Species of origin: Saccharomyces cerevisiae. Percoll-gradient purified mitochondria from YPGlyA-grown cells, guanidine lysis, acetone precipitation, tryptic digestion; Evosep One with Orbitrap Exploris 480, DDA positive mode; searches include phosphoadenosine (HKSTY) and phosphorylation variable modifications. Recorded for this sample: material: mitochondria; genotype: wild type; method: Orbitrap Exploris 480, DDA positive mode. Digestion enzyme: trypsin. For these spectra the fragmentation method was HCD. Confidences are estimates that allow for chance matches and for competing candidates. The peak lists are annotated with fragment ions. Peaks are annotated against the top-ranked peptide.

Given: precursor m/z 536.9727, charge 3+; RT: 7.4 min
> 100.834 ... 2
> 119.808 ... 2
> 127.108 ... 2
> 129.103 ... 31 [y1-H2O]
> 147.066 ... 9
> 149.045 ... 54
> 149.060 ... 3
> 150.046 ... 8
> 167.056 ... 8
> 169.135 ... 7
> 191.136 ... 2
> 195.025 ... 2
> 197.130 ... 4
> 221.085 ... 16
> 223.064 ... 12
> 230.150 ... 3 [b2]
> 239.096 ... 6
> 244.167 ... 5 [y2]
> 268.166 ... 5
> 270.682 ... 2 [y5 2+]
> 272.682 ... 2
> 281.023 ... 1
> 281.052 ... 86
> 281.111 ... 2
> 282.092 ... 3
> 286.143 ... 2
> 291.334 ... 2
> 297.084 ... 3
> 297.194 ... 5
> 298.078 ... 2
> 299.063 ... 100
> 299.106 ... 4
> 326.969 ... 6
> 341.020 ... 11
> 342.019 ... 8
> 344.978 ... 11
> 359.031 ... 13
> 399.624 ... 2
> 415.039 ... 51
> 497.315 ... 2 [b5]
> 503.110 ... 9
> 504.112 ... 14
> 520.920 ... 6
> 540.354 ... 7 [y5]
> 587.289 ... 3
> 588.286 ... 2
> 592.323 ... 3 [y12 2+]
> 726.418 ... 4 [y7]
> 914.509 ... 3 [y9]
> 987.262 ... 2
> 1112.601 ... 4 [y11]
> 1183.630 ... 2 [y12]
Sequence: TKPVAPTSTDAPAKPK, 90%
Mods: none
Molecular formula: C71H121N19O23
Monoisotopic mass: 1607.8883 Da
Precursor mass error: +5.0 ppm
Bond coverage: 7 of 15
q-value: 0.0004
Protein match: Mitochondrial distribution and morphology protein 38 (MDM38, Q08179)
Observed mass: 1607.896 Da
Residues the ladder does not order: T1-K2, P3-V4, P6-T7, S8-T9, D10-A11, P12-K14, P15-K16